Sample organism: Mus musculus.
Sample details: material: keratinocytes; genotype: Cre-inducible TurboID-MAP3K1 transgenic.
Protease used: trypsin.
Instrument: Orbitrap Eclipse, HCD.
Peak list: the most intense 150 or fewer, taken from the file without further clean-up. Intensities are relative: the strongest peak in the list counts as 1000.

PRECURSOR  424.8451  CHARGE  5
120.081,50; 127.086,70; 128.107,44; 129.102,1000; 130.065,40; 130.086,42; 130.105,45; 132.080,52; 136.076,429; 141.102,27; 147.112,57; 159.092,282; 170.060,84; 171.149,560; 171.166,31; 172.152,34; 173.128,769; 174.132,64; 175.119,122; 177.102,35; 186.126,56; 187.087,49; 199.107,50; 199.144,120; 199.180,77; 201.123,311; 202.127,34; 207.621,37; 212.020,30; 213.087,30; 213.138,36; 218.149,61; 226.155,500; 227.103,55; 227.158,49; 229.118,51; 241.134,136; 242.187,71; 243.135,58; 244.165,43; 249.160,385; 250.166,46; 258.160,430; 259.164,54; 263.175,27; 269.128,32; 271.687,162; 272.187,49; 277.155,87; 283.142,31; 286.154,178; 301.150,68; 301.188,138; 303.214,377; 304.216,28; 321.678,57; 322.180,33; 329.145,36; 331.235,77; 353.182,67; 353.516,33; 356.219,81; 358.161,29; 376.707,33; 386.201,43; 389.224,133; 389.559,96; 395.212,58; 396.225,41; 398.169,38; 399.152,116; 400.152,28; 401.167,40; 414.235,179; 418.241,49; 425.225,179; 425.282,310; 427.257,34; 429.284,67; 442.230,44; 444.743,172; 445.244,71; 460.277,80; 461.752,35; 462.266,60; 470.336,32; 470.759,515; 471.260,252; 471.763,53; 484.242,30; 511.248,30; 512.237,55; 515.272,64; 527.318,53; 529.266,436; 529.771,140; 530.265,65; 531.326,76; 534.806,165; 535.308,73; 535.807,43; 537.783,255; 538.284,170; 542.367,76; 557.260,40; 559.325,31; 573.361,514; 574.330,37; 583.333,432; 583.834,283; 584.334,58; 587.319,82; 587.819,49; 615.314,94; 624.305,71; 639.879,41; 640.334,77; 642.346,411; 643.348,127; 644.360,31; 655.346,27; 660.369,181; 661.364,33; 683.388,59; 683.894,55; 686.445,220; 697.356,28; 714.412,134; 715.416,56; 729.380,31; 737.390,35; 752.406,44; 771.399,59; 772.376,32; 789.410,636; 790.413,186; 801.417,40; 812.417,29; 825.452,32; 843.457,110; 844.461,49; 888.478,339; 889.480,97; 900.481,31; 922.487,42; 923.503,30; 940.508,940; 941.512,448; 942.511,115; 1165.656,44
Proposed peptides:
* IKGDLDISIPKPEGDLKGPK, 0.99
Modified residues: none
Formula: C95H162N24O30
Calculated monoisotopic mass: 2119.1889 Da
Intensity explained: 42%
Bonds covered: 16 of 19
Source protein: AHNAK nucleoprotein (Ahnak, E9Q616)
Position in protein: 4311-4330
Order not shown by the fragments: I1-K2, G3-D4, G14-D15
Assignments:
* 129.102 = y(1)-H2O
* 130.086 = y(1)-NH3
* 130.105 = y(1)-H2O+i
* 141.102 = b(3)-H2O²⁺
* 147.112 = y(1)
* 199.107 = b(4)-NH3²⁺
* 207.621 = b(4)²⁺
* 226.155 = y(2)-H2O
* 227.158 = y(2)-H2O+i
* 242.187 = b(2)
* 244.165 = y(2)
* 263.175 = y(5)-NH3²⁺
* 271.687 = y(5)²⁺
* 272.187 = y(5)²⁺+i
* 301.150 = internal KGD
* 301.188 = y(3)
* 321.678 = b(6)²⁺
* 322.180 = b(6)²⁺+i
* 389.224 = y(11)³⁺
* 389.559 = y(11)³⁺+i
* 396.225 = b(4)-H2O
* 399.152 = internal PEGD
* 400.152 = internal PEGD+i
* 401.167 = internal GDLD
* 414.235 = b(4)
* 429.284 = y(4)
* 461.752 = y(9)-H2O²⁺
* 470.759 = y(9)²⁺
* 471.260 = y(9)²⁺+i
* 471.763 = y(9)²⁺+2i
* 512.237 = internal PEGDL
* 527.318 = b(5)
* 534.806 = y(10)²⁺
* 535.308 = y(10)²⁺+i
* 535.807 = y(10)²⁺+2i
* 542.367 = y(5)
* 574.330 = y(11)-H2O²⁺
* 583.333 = y(11)²⁺
* 583.834 = y(11)²⁺+i
* 584.334 = y(11)²⁺+2i
* 639.879 = y(12)²⁺
* 640.334 = internal PEGDLK
* 642.346 = b(6)
* 643.348 = b(6)+i
* 683.388 = y(13)²⁺
* 683.894 = y(13)²⁺+i
* 714.412 = y(7)
* 715.416 = y(7)+i
* 825.452 = y(8)-H2O
* 843.457 = y(8)
* 844.461 = y(8)+i
* 940.508 = y(9)
* 941.512 = y(9)+i
* 942.511 = y(9)+2i
* 1165.656 = y(11)
Probable co-eluting peptide: VVWVEEIDKR, charge 3, m/z 424.90; its peaks: y(1) 175.119, b(2) 199.144, y(2) 303.214, y(3) 418.241, y(4) 531.326, y(5) 660.369, y(6) 789.410, y(7) 888.478